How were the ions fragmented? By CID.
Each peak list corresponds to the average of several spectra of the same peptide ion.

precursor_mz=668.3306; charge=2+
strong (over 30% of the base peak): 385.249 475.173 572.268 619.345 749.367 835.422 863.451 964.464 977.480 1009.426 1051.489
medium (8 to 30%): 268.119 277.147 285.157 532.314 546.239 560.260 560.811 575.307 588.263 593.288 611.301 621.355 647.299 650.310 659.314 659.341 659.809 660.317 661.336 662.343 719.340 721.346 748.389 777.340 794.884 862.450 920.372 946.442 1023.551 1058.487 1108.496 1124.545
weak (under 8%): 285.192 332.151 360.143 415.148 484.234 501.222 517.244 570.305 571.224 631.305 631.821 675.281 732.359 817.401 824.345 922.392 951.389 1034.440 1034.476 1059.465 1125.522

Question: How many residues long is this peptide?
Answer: 12 residues long.

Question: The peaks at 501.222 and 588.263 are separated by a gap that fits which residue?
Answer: The spacing of 87.041 matches serine (S), whose residue mass is 87.032.

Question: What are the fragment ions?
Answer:
mz,ion
268.119,b3-NH3
285.157,b3
332.151,int SFP
385.249,y3
501.222,b5
517.244,y9-H2O²⁺
532.314,y4
560.260,a6
571.224,b6-NH3
588.263,b6
611.301,y11²⁺
619.345,y5
659.314,precursor-H2O²⁺
659.809,precursor-NH3²⁺
660.317,precursor-NH3²⁺ M+1
748.389,y6
817.401,y7-H2O
835.422,y7
946.442,y8-H2O
951.389,b9
964.464,y8
1034.476,y9-NH3
1051.489,y9

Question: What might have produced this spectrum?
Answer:
1. NGLSESESFPLR (99%)

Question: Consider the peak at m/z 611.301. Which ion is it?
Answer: It is y11²⁺ at m/z 611.301: the last 11 residues (GLSESESFPLR), charge 2+.

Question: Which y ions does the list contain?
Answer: y3, y4, y5, y6, y7, y8, y9 and y11.

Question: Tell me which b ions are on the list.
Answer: b3, b5, b6 and b9.